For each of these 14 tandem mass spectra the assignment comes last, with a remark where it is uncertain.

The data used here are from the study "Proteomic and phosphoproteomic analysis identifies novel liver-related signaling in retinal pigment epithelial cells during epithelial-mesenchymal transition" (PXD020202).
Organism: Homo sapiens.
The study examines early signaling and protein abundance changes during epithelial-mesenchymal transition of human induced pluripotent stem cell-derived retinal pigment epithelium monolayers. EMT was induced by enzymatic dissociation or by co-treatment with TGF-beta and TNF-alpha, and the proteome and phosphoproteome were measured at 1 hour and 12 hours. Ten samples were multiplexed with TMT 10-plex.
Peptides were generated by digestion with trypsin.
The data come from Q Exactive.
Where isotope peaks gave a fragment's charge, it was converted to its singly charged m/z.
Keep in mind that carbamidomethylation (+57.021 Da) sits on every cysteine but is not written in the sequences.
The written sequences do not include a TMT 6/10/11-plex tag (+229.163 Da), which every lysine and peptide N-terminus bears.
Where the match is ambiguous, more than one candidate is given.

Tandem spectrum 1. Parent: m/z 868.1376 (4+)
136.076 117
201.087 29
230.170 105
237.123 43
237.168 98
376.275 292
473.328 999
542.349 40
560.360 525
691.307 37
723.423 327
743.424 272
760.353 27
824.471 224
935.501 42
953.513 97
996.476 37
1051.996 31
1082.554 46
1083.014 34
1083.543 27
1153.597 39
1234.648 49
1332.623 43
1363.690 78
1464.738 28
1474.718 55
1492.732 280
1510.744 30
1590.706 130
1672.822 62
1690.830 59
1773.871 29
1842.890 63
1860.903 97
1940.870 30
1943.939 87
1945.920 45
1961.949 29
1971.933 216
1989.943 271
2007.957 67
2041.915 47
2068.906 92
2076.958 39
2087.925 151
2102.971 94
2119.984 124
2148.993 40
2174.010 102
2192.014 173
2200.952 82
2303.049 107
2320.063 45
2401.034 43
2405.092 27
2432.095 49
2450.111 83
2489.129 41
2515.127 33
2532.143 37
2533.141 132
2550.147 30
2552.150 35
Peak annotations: 473.328 is y2; 560.360 is y3; 723.423 is y4; 376.275 is y1; 1492.732 is b10-H3PO4; 743.424 is b4; 824.471 is y5; 2087.925 is b15-H3PO4; 1590.706 is b10; 136.076 is immonium Y; 230.170 is cleaved tag; 237.168 is y2²⁺; 953.513 is y6; 1363.690 is b9-H3PO4; 1690.830 is b12-H3PO4; 1234.648 is b8-H3PO4; 1082.554 is y7; 1332.623 is b8; 935.501 is y6-H2O; 542.349 is y3-H2O; 1153.597 is y8; 201.087 is internal AE
Rank 1: IERDS(+79.97)REHEEPTTS(+79.97)EMAEETYSPK (prob. 0.55) / IERDS(+79.97)REHEEPTT(+79.97)SEMAEETYSPK (prob. 0.30) / IERDS(+79.97)REHEEPT(+79.97)TSEMAEETYSPK (prob. 0.10)
From protein: Insulin-like growth factor-binding protein 5 (IGFBP5, P24593)
Location: 112-135
Observed mass: 3468.521 Da

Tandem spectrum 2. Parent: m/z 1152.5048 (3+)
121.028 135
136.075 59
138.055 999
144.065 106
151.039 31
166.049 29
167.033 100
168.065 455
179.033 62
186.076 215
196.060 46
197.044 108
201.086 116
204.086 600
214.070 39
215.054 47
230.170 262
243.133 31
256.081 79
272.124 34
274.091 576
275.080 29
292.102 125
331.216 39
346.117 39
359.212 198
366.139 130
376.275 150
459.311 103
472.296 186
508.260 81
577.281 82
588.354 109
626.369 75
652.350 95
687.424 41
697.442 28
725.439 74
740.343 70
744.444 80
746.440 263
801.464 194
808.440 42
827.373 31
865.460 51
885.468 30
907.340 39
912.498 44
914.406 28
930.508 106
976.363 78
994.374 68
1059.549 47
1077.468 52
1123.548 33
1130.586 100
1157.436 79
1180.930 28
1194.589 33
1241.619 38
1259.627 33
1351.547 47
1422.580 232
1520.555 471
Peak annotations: 1520.555 is b10; 230.170 is cleaved tag; 1422.580 is b10-H3PO4; 801.464 is y6-CH4SO; 376.275 is y1; 588.354 is y3-CH4SO; 930.508 is y7-CH4SO; 459.311 is y2-CH4SO; 1130.586 is y9-CH4SO; 652.350 is y3; 577.281 is b3-H3PO4; 508.260 is b2; 744.444 is y5-CH4SO; 1157.436 is b7-H2O; 740.343 is b4-H3PO4; 994.374 is b6-H2O; 136.075 is immonium Y; 1077.468 is b7-H3PO4; 865.460 is y6; 1351.547 is b9-H3PO4; 1059.549 is y8-CH4SO; 808.440 is y5; 687.424 is y4-CH4SO; 907.340 is b5-H2O; 346.117 is internal CNA; 272.124 is internal AEA; 1194.589 is y9; 1123.548 is y8; 1259.627 is y10-CH4SO; 827.373 is b5-H3PO4; 914.406 is b6-H3PO4
Rank 1: YDS(+79.97)YSSYCNAVAEAEIEAEEGGVEM(+15.99)K (prob. 0.95)
Elemental formula: C138[13C]8H222N31[15N]2O57PS2
Cleavages seen: 8 of 25
From protein: Sodium-dependent phosphate transporter 2 (SLC20A2, Q08357)
Location: 430-455
Observed mass: 3454.493 Da
Stretches of unproven order: Y1-D2, S3-A10, V11-E17, G22-V23, E24-M25

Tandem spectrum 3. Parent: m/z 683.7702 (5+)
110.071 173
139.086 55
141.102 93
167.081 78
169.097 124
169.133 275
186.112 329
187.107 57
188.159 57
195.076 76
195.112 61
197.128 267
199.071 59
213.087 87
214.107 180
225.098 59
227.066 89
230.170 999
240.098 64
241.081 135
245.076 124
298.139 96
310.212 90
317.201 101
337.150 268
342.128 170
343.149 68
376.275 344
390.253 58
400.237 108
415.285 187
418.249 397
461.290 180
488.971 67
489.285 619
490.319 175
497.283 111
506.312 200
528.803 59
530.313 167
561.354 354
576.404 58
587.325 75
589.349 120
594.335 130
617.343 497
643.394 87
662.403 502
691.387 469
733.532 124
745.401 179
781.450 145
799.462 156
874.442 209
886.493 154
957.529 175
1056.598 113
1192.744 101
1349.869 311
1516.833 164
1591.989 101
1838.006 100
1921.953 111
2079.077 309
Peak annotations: 230.170 is cleaved tag; 489.285 is b3; 662.403 is y4; 617.343 is b4; 418.249 is b2; 561.354 is y3; 376.275 is y1; 169.133 is internal PV-CO; 197.128 is internal PV; 874.442 is b6; 415.285 is internal GK; 461.290 is a3; 745.401 is b5; 490.319 is y2; 957.529 is y7; 110.071 is immonium H; 530.313 is internal DGK; 1516.833 is b10; 799.462 is y5; 886.493 is y6; 781.450 is y5-H2O; 169.097 is internal PA; 589.349 is a4; 1056.598 is y8; 400.237 is y5²⁺; 317.201 is b1; 141.102 is internal PA-CO; 310.212 is internal PVI; 643.394 is internal LDGK; 225.098 is internal SH; 528.803 is y8²⁺; 390.253 is a2
Rank 1: STAQQELDGKPAS(+79.97)PTPVIVASHTANK (prob. 0.60) / STAQQELDGKPASPT(+79.97)PVIVASHTANK (prob. 0.40)
From protein: Coatomer subunit beta' (COPB2, P35606)
Location: 847-872
Observed mass: 3413.815 Da

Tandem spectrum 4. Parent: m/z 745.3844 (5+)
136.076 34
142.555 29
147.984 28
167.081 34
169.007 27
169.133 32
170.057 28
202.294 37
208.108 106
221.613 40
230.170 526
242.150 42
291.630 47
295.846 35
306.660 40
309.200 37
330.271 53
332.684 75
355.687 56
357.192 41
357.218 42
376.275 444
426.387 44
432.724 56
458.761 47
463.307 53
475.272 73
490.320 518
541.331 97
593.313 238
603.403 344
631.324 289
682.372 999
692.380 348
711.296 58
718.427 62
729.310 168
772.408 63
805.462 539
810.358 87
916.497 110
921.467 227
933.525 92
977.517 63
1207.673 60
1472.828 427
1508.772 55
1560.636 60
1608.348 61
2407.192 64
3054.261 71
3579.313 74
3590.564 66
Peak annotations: 805.462 is y5; 230.170 is cleaved tag; 490.320 is y2; 376.275 is y1; 603.403 is y3; 631.324 is b5-H3PO4; 729.310 is b5; 916.497 is y6-NH3; 933.525 is y6; 475.272 is b3; 718.427 is y4; 711.296 is b5-H2O
Rank 1: TGSSS(+79.97)PPGGPPKPGSQLDSM(+15.99)LGSLQSDLNK (prob. 0.55) / TGSS(+79.97)SPPGGPPKPGSQLDSM(+15.99)LGSLQSDLNK (prob. 0.30)
From protein: Paxillin (PXN, P49023)
Location: 318-347
Observed mass: 3721.886 Da

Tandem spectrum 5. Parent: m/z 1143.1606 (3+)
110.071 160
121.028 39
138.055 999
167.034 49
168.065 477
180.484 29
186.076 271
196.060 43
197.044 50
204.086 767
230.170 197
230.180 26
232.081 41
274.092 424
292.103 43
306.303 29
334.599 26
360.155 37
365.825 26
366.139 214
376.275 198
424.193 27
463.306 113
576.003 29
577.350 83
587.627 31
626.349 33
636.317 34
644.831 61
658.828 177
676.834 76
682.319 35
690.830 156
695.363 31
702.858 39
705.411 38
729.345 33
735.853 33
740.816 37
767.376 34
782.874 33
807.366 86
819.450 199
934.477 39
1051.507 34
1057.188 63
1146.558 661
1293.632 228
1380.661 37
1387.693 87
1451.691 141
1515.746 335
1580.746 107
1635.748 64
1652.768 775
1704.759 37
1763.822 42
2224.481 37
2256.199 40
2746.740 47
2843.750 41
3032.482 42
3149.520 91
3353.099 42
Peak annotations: 1652.768 is y12; 1146.558 is y8; 1293.632 is y9; 819.450 is y5; 376.275 is y1; 230.170 is cleaved tag; 110.071 is immonium H; 463.306 is y2; 577.350 is y3; 1635.748 is y12-NH3; 934.477 is y6; 705.411 is y4; 360.155 is internal PFD; 626.349 is b5-CH4SO
Rank 1: M(+15.99)GQAGS(+79.97)TISNS(+79.97)HAQPFDFPDDNQNSK (prob. 0.30) / M(+15.99)GQAGS(+79.97)TIS(+79.97)NSHAQPFDFPDDNQNSK (prob. 0.20) / M(+15.99)GQAGST(+79.97)ISNS(+79.97)HAQPFDFPDDNQNSK (prob. 0.15) / M(+15.99)GQAGS(+79.97)T(+79.97)ISNSHAQPFDFPDDNQNSK (prob. 0.10) / something unlisted (prob. 0.25)
Observed mass: 3426.460 Da

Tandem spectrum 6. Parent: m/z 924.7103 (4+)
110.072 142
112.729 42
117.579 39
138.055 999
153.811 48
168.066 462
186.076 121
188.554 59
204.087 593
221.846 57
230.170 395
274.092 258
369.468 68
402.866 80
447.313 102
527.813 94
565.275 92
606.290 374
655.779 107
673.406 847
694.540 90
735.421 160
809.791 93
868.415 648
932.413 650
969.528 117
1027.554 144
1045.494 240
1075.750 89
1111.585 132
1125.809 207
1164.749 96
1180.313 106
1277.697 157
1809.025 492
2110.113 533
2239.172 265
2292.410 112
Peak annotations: 673.406 is y4; 932.413 is b6-H3PO4; 2110.113 is y17; 1809.025 is y14; 230.170 is cleaved tag; 1045.494 is b7-H3PO4; 110.072 is immonium H; 969.528 is y15²⁺; 447.313 is y2
Rank 1: S(+79.97)FSM(+15.99)HDLTTIQGDEPVGQRPYQPLPEAK (prob. 0.50) / SFS(+79.97)M(+15.99)HDLTTIQGDEPVGQRPYQPLPEAK (prob. 0.35)
From protein: Receptor expression-enhancing protein 3 (REEP3, Q6NUK4)
Location: 150-177
Observed mass: 3694.812 Da

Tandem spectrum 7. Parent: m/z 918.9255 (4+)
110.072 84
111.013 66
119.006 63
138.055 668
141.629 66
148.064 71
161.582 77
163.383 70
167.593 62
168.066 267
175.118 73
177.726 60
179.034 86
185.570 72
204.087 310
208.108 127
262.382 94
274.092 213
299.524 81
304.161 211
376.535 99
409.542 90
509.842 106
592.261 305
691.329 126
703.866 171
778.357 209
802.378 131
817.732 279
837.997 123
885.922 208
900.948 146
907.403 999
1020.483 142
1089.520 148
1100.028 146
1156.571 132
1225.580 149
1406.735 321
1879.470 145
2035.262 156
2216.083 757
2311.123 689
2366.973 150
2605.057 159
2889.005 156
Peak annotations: 907.403 is b6; 1406.735 is y9; 592.261 is b3; 304.161 is y2; 778.357 is b5; 703.866 is y9²⁺; 1089.520 is b8-H2O; 900.948 is y12²⁺; 1020.483 is b7; 1156.571 is y17²⁺; 691.329 is b4; 110.072 is immonium H; 175.118 is y1
Rank 1: CSDVSELSSS(+79.97)PPGPYHQEPYVCKPEER (prob. 0.65) / CSDVSELS(+79.97)SSPPGPYHQEPYVCKPEER (prob. 0.15) / CSDVSELSS(+79.97)SPPGPYHQEPYVCKPEER (prob. 0.10)
From protein: 5'-AMP-activated protein kinase subunit beta-1 (PRKAB1, Q9Y478)
Location: 173-199
Observed mass: 3671.673 Da

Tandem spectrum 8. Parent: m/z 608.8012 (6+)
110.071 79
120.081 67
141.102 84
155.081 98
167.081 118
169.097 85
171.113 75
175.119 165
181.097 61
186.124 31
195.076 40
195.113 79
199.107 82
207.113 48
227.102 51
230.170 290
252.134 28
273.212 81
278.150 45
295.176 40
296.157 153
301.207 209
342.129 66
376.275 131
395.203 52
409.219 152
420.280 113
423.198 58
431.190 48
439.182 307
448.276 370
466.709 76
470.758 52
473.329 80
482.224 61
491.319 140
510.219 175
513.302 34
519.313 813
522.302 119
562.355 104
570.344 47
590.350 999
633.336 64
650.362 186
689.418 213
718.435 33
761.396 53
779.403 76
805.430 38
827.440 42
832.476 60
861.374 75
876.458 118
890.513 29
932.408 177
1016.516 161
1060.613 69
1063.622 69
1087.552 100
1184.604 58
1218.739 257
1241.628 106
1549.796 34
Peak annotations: 590.350 is b4; 519.313 is b3; 448.276 is b2; 439.182 is internal PPED; 230.170 is cleaved tag; 689.418 is b5; 301.207 is b1; 650.362 is y5; 510.219 is internal PPEDA; 175.119 is y1; 1016.516 is y9-H3PO4; 409.219 is y3; 491.319 is a3; 522.302 is y4; 876.458 is y7; 420.280 is a2; 1241.628 is y12-H3PO4; 562.355 is a4; 1087.552 is y10-H3PO4; 155.081 is internal PG; 169.097 is internal AP; 141.102 is internal AP-CO; 199.107 is internal PT; 273.212 is a1; 195.113 is internal PP; 110.071 is immonium H; 779.403 is y6; 171.113 is internal AV; 120.081 is immonium F; 342.129 is internal PED; 633.336 is y5-NH3; 181.097 is internal PT-H2O; 1184.604 is y11-H3PO4; 423.198 is internal PTSH; 761.396 is y6-H2O; 227.102 is internal PE; 1549.796 is b13; 252.134 is internal PGP
Rank 1: AFAAVPTSHPPEDAPAQPPTPGPAAS(+79.97)PEQLSFR (prob. 0.99)
Elemental formula: C158[13C]4H245N41[15N]O52P
Cleavages seen: 12 of 32
From protein: Protein scribble homolog (SCRIB, Q14160)
Location: 1323-1355
Observed mass: 3646.764 Da
Stretches of unproven order: P6-D13, A14-S26, S31-F32

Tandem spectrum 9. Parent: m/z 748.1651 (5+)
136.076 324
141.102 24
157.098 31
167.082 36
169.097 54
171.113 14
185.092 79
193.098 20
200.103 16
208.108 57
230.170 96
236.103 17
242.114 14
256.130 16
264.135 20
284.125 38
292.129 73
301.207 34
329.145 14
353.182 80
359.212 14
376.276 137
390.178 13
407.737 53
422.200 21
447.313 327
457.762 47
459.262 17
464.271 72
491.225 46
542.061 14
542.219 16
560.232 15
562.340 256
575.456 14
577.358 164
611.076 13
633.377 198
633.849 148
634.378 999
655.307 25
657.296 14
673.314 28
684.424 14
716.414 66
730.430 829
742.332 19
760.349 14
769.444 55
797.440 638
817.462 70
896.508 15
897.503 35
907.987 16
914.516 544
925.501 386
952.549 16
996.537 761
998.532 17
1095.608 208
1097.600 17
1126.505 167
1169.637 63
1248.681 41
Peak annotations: 634.378 is b4; 730.430 is y5; 996.537 is b7; 797.440 is b5; 914.516 is y7; 925.501 is b6; 447.313 is y2; 136.076 is immonium Y; 562.340 is y3; 1095.608 is b8; 633.377 is y4; 577.358 is b3; 633.849 is y11²⁺; 376.276 is y1; 230.170 is cleaved tag; 353.182 is internal PPGT; 185.092 is internal PS; 292.129 is internal YQ; 464.271 is b2; 817.462 is y6; 1169.637 is y10; 769.444 is a5; 169.097 is internal PA; 457.762 is y7²⁺; 1248.681 is y11-H2O; 284.125 is internal PAD; 167.082 is internal PS-H2O; 897.503 is a6; 301.207 is b1; 157.098 is internal PS-CO; 141.102 is internal PA-CO; 264.135 is internal YQ-CO; 998.532 is y8-NH3; 200.103 is internal QA; 256.130 is internal PGT; 896.508 is y7-H2O; 329.145 is internal PSGS; 242.114 is internal PSG; 171.113 is internal LG
Rank 1: AYLGYQAVPSGSSGSLSTSSSSS(+79.97)PPGTPSPADAK (prob. 0.25) / AYLGYQAVPS(+79.97)GSSGSLSTSSSSSPPGTPSPADAK (prob. 0.10) / AYLGYQAVPSGSSGS(+79.97)LSTSSSSSPPGTPSPADAK (prob. 0.05) / AYLGYQAVPSGS(+79.97)SGSLSTSSSSSPPGTPSPADAK (prob. 0.05) / something unlisted (prob. 0.55)
Observed mass: 3735.789 Da

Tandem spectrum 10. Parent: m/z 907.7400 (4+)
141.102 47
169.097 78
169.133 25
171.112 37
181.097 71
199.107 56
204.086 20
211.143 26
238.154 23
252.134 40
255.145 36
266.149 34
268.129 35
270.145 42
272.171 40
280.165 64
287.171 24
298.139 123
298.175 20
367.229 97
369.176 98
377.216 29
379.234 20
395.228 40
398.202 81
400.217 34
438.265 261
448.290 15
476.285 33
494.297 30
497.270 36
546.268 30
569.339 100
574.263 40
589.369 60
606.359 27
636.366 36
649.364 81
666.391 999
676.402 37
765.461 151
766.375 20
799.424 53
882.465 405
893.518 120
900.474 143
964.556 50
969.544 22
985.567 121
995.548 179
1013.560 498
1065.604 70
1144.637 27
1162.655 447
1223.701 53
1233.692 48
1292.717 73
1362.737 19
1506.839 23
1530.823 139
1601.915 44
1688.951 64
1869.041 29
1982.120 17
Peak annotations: 666.391 is y6; 1013.560 is b7; 1162.655 is y11; 882.465 is b6-H2O; 438.265 is b2; 995.548 is b7-H2O; 765.461 is y7; 900.474 is b6; 1530.823 is y15; 298.139 is internal PAE; 985.567 is a7; 893.518 is y8; 569.339 is y5; 369.176 is internal PAEA; 367.229 is b1; 649.364 is y6-NH3; 398.202 is internal PTAQ; 169.097 is internal AP; 1292.717 is b10-H2O; 181.097 is internal PT-H2O; 1065.604 is y10; 1688.951 is b14-H3PO4; 280.165 is internal PLS-H2O; 199.107 is internal PT; 1223.701 is b9; 799.424 is b5; 964.556 is y9; 1233.692 is y12; 141.102 is internal AP-CO; 1601.915 is b13-H2O; 270.145 is internal APT; 272.171 is y2; 252.134 is internal APT-H2O; 395.228 is internal PLSP; 574.263 is internal PVLS(+79.97)P; 171.112 is internal PT-CO; 636.366 is b4; 497.270 is internal PTAQV; 255.145 is y2-NH3; 400.217 is b5²⁺; 494.297 is internal PLSPV; 1144.637 is y11-H2O; 211.143 is internal IP; 1506.839 is b12; 298.175 is internal PLS; 1362.737 is y13
Rank 1: HAPTYTIPLSPVLS(+79.97)PTLPAEAPTAQVPPSLPR (prob. 0.55) / HAPTYTIPLS(+79.97)PVLSPTLPAEAPTAQVPPSLPR (prob. 0.40)
From protein: mRNA-decapping enzyme 1A (DCP1A, Q9NPI6)
Location: 306-337
Observed mass: 3626.931 Da

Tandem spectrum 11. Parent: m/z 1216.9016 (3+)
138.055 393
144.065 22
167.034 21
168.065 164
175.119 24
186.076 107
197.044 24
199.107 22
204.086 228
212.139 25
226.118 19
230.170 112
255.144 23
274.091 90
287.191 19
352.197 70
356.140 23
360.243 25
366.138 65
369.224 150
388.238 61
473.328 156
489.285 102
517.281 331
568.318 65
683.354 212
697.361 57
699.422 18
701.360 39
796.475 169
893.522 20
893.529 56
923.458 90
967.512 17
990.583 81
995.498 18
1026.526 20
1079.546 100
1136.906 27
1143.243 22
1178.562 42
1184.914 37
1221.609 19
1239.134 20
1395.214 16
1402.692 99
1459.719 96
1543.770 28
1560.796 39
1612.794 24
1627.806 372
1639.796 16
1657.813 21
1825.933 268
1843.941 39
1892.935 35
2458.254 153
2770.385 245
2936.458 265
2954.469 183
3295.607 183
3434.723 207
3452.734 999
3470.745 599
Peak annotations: 1627.806 is y16; 517.281 is b3; 683.354 is b5-H2O; 2458.254 is y24-H3PO4; 369.224 is y3; 230.170 is cleaved tag; 489.285 is a3; 1079.546 is y10; 1402.692 is y13; 1459.719 is y14; 923.458 is y8; 352.197 is y3-NH3; 568.318 is y5; 388.238 is b2; 697.361 is y6; 701.360 is b5; 1560.796 is b14-H3PO4; 1892.935 is y19-H3PO4; 360.243 is a2; 175.119 is y1; 255.144 is y2-NH3; 287.191 is b1; 226.118 is internal PAG; 995.498 is b9-H3PO4
Rank 1: GTEPSPGGT(+79.97)PQPSRPVS(+79.97)PAGPPEGVPEEAQPPR (prob. 0.50) / GTEPS(+79.97)PGGTPQPSRPVS(+79.97)PAGPPEGVPEEAQPPR (prob. 0.35) / something unlisted (prob. 0.15)
From protein: B-cell CLL/lymphoma 7 protein family member C (BCL7C, Q8WUZ0)
Location: 110-142
Observed mass: 3647.683 Da

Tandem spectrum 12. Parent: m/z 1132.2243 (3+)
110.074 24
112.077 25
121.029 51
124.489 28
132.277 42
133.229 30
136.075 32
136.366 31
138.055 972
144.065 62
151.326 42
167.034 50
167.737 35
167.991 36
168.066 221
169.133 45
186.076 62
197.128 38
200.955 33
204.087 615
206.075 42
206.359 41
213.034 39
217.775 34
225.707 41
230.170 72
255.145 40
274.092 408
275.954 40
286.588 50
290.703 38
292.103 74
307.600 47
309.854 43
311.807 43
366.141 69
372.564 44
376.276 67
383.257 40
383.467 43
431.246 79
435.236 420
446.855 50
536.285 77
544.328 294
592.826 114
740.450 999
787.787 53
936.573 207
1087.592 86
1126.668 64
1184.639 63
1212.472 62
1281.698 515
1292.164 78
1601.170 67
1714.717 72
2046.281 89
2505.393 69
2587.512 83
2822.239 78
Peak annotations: 740.450 is b5; 1281.698 is y11; 435.236 is y3; 544.328 is b3; 936.573 is b7; 592.826 is y10²⁺; 1087.592 is y9; 431.246 is b2; 536.285 is y4; 230.170 is cleaved tag; 1184.639 is y10; 136.075 is immonium Y
Rank 1: NSLPVPVLETYNTCDT(+79.97)PPPLNNLTPYR (prob. 0.40) / NSLPVPVLETY(+79.97)NTCDTPPPLNNLTPYR (prob. 0.25) / NSLPVPVLET(+79.97)YNTCDTPPPLNNLTPYR (prob. 0.15) / NSLPVPVLETYNT(+79.97)CDTPPPLNNLTPYR (prob. 0.05)
From protein: Actin-binding protein WASF2 (WASF2, Q9Y6W5)
Location: 114-140
Observed mass: 3393.651 Da

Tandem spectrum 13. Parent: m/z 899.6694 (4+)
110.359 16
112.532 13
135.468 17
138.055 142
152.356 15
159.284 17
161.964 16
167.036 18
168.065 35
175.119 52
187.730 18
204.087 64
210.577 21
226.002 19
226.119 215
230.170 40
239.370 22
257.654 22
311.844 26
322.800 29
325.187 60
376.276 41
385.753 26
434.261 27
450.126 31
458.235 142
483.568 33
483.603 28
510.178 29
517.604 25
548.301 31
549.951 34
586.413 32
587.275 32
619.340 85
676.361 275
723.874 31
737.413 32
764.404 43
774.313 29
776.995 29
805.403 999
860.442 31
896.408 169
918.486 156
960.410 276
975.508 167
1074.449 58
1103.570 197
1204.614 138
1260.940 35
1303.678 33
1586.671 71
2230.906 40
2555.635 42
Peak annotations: 805.403 is b7; 960.410 is y8; 676.361 is b6; 226.119 is internal PQ; 1103.570 is b10; 896.408 is y8-CH4SO; 975.508 is b9; 918.486 is b8; 458.235 is y4; 1204.614 is b11; 619.340 is b5; 1586.671 is y14-H3PO4; 325.187 is internal PQV; 1074.449 is y9; 175.119 is y1; 230.170 is cleaved tag; 587.275 is y5; 548.301 is b4; 434.261 is b2
Rank 1: GFGGAGELGQTPQVQAALS(+79.97)VSQENPEM(+15.99)EGPER (prob. 0.45) / GFGGAGELGQTPQVQAALSVS(+79.97)QENPEM(+15.99)EGPER (prob. 0.45)
From protein: Golgi membrane protein 1 (GOLM1, Q8NBJ4)
Location: 289-320
Observed mass: 3594.648 Da

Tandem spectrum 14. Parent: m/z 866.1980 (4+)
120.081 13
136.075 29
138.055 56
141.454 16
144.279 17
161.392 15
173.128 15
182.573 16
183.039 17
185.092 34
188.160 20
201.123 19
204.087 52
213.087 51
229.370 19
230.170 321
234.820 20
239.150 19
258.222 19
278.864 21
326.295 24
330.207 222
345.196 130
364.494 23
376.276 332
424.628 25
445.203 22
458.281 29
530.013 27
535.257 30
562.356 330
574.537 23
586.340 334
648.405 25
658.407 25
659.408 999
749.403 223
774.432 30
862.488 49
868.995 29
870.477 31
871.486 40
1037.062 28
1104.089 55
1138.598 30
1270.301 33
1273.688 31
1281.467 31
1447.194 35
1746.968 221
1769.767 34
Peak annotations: 659.408 is y3; 586.340 is b3; 376.276 is y1; 562.356 is y2; 230.170 is cleaved tag; 749.403 is b4; 330.207 is y3²⁺; 1746.968 is b11-H3PO4; 345.196 is b1; 213.087 is internal PD; 862.488 is b5; 871.486 is y5; 185.092 is internal SP; 774.432 is y4; 136.075 is immonium Y; 458.281 is b2; 201.123 is internal LS; 173.128 is internal LS-CO
Rank 1: DLQYIT(+79.97)VSKEELSSGDSLSPDPWK (prob. 0.25) / DLQYITVSKEELSSGDSLS(+79.97)PDPWK (prob. 0.25) / DLQYITVS(+79.97)KEELSSGDSLSPDPWK (prob. 0.20) / DLQYITVSKEELSSGDS(+79.97)LSPDPWK (prob. 0.10) / something unlisted (prob. 0.20)
Observed mass: 3460.763 Da